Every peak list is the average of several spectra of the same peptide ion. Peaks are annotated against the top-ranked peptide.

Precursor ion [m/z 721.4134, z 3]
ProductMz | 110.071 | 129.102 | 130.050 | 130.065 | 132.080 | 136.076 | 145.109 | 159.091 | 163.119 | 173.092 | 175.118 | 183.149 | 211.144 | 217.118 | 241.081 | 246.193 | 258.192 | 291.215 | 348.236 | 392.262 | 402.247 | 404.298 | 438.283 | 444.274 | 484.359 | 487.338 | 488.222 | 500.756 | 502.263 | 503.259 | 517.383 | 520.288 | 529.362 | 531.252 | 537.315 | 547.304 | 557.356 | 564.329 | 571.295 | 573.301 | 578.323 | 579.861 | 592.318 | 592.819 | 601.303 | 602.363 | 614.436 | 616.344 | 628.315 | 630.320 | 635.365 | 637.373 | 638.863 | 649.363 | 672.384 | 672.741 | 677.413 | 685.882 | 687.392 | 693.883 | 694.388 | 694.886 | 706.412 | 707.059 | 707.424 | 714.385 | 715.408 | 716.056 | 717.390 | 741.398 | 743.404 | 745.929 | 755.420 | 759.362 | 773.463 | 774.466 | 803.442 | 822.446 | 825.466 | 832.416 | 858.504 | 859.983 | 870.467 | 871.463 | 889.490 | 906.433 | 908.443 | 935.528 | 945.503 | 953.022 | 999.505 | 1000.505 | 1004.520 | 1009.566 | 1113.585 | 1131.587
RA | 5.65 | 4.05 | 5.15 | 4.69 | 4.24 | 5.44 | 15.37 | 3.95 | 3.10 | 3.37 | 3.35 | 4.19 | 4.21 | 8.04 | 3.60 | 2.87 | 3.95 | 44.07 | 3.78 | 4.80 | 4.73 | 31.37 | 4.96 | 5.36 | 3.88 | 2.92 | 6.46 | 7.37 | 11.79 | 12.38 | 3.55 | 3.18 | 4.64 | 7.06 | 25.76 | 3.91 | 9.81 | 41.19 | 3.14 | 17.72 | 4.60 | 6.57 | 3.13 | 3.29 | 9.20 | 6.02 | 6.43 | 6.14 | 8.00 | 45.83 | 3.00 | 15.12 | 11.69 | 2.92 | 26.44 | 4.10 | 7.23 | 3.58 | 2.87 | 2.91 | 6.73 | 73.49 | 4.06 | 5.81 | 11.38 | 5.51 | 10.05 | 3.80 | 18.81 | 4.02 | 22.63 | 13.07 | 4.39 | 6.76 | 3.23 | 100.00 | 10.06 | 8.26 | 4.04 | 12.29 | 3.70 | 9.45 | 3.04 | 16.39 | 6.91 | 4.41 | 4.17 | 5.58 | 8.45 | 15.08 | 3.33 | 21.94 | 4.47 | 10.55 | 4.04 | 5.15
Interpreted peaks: 774.47 [y5], 694.89 [b9 2+], 291.22 [y1], 564.33 [y3], 404.30 [y2], 672.38 [b4], 145.11 [whole tag], 637.37 [b8 2+], 953.02 [y13 2+], 745.93 [y10 2+], 503.26 [internal-K(+144.10)DD], 638.86 [y8 2+], 803.44 [y11 2+], 715.41 [precursor-H2O 3+], 557.36 [b3], 859.98 [y12 2+], 677.41 [y4], 889.49 [y6], 579.86 [b7 2+], 616.34 [internal-IK(+144.10)DD], 602.36 [internal-DTIK(+144.10)], 444.27 [b2], 529.36 [a3], 1004.52 [y7], 755.42 [b5-H2O], 211.14 [internal-PI], 183.15 [internal-PI-CO], 159.09 [imm. W], 258.19 [b1], 547.30 [y3-NH3], 685.88 [b9-H2O 2+], 487.34 [internal-TIK(+144.10)]
Rank 1: (+144.10)-IWLDTIK(+144.10)DDPIC(+57.02)LK(+144.10)
Probability: 99%
Elemental formula: C91[13C]9H164N21[15N]3O26S; Calculated monoisotopic mass: 2161.2182 Da; Order not fixed by the main ion series: T5-I6

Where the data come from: The sample comes from Plasmodium falciparum. MS2 fragmentation method: HCD.